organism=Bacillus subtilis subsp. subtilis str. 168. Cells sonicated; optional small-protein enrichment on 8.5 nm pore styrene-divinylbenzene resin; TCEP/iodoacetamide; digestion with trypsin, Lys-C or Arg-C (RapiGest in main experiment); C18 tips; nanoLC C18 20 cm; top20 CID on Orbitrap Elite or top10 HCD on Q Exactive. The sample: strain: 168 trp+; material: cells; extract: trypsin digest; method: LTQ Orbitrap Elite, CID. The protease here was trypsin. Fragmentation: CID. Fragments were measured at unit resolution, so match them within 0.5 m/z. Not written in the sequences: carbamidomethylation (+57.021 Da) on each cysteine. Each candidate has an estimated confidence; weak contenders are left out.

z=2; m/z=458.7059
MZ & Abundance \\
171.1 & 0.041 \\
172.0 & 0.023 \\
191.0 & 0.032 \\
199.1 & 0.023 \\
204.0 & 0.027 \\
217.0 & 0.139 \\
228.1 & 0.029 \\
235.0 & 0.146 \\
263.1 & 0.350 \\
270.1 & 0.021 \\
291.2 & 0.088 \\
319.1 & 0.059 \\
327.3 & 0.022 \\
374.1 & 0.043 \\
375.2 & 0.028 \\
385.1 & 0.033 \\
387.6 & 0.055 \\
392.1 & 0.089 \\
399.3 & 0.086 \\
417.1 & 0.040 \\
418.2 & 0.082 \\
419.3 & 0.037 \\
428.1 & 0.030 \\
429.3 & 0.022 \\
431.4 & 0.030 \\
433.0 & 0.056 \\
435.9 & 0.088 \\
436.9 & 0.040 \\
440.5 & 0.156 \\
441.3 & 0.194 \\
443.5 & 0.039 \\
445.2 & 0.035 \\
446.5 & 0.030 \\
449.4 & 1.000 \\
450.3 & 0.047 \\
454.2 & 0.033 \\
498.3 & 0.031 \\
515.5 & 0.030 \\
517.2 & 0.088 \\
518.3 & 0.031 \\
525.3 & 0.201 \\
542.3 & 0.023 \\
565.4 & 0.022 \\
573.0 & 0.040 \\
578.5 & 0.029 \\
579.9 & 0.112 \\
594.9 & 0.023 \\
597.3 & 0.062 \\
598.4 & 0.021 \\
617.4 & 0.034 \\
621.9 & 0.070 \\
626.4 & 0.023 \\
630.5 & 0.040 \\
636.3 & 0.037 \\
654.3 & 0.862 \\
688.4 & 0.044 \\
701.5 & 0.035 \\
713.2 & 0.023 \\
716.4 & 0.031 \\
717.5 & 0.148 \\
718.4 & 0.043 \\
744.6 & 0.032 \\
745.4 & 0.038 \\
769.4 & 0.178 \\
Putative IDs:
1. FDEAYSGK (99%)
Monoisotopic mass: 915.3974 Da | Precursor error: -0.2 ppm | Explained intensity: 55% | Backbone bonds with an ion: 6 of 7 | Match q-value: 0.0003 | Protein match: Agmatinase (speB, P70999)
Annotated peaks:
* 235.0 = a2
* 263.1 = b2
* 291.2 = y3
* 374.1 = b3-H2O
* 392.1 = b3
* 445.2 = b4-H2O
* 449.4 = precursor-H2O++
* 454.2 = y4
* 525.3 = y5
* 626.4 = b5
* 636.3 = y6-H2O
* 654.3 = y6
* 713.2 = b6
* 769.4 = y7